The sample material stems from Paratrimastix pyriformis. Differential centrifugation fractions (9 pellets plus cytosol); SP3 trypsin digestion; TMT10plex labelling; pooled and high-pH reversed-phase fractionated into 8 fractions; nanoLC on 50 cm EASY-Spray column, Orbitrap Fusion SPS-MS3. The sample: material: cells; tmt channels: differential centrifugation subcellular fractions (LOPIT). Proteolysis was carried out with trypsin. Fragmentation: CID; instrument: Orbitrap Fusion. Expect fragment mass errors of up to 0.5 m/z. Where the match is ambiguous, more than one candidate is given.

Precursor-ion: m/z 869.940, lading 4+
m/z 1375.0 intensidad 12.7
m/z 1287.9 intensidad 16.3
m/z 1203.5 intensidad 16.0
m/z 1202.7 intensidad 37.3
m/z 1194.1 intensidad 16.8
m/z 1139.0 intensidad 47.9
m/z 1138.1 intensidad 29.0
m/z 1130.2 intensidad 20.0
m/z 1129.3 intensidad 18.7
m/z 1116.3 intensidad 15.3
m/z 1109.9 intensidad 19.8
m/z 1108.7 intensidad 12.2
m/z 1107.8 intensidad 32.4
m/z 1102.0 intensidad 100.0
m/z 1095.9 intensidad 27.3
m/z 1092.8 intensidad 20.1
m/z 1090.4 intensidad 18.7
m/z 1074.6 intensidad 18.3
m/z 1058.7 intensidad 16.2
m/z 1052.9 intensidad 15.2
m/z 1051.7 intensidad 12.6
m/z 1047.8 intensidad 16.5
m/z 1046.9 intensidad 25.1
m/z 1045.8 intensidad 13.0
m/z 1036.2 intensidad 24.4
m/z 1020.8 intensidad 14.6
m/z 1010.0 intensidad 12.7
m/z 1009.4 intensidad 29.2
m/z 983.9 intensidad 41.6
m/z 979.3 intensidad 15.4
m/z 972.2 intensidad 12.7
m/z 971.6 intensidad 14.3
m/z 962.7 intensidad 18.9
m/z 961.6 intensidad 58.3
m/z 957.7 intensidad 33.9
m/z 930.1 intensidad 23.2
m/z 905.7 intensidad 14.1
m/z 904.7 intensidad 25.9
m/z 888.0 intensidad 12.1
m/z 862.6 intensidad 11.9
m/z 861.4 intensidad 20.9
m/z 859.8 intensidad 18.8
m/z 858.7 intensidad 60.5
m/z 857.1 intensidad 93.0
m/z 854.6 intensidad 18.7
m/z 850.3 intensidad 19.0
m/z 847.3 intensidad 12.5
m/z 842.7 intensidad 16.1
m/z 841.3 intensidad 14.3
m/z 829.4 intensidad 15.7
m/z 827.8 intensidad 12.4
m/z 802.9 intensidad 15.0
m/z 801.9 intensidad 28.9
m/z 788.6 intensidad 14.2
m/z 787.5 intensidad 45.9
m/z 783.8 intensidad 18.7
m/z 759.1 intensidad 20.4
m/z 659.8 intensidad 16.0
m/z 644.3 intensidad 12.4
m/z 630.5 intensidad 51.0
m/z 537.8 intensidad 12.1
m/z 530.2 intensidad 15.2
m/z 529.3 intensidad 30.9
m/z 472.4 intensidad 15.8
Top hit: none found